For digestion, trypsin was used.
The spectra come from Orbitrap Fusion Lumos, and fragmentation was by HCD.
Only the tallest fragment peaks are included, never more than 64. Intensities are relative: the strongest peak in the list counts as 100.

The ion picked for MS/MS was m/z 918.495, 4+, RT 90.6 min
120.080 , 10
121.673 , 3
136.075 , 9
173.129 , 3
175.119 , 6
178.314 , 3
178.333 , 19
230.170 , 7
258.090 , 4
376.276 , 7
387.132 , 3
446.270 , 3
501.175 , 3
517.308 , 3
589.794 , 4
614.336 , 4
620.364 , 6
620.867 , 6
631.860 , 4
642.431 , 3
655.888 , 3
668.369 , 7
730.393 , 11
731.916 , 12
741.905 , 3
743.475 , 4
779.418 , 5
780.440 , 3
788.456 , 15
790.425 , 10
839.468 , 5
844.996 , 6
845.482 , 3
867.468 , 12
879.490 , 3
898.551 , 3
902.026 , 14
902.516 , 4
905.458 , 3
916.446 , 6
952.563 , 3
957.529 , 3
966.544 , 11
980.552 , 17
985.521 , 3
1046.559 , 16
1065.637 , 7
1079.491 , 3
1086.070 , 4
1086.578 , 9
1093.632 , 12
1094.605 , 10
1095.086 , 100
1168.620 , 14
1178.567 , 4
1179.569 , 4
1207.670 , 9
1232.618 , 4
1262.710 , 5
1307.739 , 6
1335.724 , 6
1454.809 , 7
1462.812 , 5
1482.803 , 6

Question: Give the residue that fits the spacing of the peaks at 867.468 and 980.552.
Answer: Taking the difference yields 113.084, in agreement with leucine or isoleucine (L/I), residue mass 113.084.

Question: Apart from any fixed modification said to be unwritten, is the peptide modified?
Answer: The answer is yes: carbamidomethylation on C15, a TMT 6/10/11-plex tag on K22 and carbamidomethylation on C24.

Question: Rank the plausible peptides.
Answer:
1. LSQERPGVLLNQFPC(+57.02)ENLLTVK(+229.16)DC(+57.02)LASIAR (0.99)

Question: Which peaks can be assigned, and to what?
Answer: imm(F) (120.080), a2 (173.129), y1 (175.119), intact tag (230.170), int(PC(+57.02)) (258.090), int(PC(+57.02)E) (387.132), y4 (446.270), int(PC(+57.02)EN) (501.175), y5 (517.308), b5 (614.336), y9++ (631.860), b12++ (668.369), y17+++ (730.393), y11++ (731.916), b13++ (741.905), y18+++ (779.418), y12++ (788.456), y7 (790.425), a8 (839.468), y13++ (844.996), b8 (867.468), y14++ (902.026), y8 (905.458), a9 (952.563), y15-H2O++ (957.529), y15++ (966.544), b9 (980.552), y16++ (1046.559), a10 (1065.637), y17-H2O++ (1086.070), y17-NH3++ (1086.578), b10 (1093.632), y17++ (1095.086), y18++ (1168.620), b11 (1207.670), y9 (1262.710), a12 (1307.739), b12 (1335.724), a13 (1454.809), y11 (1462.812), b13 (1482.803)

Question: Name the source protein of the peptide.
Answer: Tubulin--tyrosine ligase-like protein 12 (TTLL12, Q14166), residues 347 to 376.

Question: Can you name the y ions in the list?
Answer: y1, y4, y5, y7, y8, y9, y11, y12, y13, y14, y15, y16, y17 and y18.

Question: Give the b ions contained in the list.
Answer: b5, b8, b9, b10, b11, b12 and b13.